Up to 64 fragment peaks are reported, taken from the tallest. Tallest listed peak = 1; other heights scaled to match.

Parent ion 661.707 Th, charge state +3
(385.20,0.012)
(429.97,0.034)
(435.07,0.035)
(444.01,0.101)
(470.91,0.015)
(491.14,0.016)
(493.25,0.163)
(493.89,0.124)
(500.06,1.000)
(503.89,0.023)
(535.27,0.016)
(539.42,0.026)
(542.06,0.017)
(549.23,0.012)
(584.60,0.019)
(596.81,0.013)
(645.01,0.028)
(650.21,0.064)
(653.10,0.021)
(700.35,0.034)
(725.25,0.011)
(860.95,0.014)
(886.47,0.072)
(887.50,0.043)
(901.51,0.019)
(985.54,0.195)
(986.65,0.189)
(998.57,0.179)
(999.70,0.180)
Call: (+229.16)-VWANWVPPVVASTTAR (highly likely, 90%)
Matched intensity: 68% | Cleavages seen: 5 of 15 | Species: Paratrimastix pyriformis | Observed mass: 1982.099 Da
What each peak is: b5(2+) 444.01, b6(2+) 493.25, y10(2+) 500.06, y5 535.27, b4 700.35, b5 886.47, b5 iso1 887.50, y9 901.51, b6 985.54, y10 998.57

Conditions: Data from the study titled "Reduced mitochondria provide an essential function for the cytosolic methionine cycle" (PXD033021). Sampled organism(s): Paratrimastix pyriformis. The study maps the subcellular proteome of the free-living anaerobic flagellate Paratrimastix pyriformis, which has reduced mitochondria, using LOPIT. Differential centrifugation fractions were TMT-labelled, pooled into one multiplex and split into high-pH reversed-phase fractions, to assign proteins to organelles including those of one-carbon folate metabolism. Conditions of this sample: material: cells; tmt channels: differential centrifugation subcellular fractions (LOPIT). The digesting enzyme was trypsin. Run on Orbitrap Fusion, fragmented with CID. Low-resolution MS/MS; allow 0.5 m/z on fragment masses.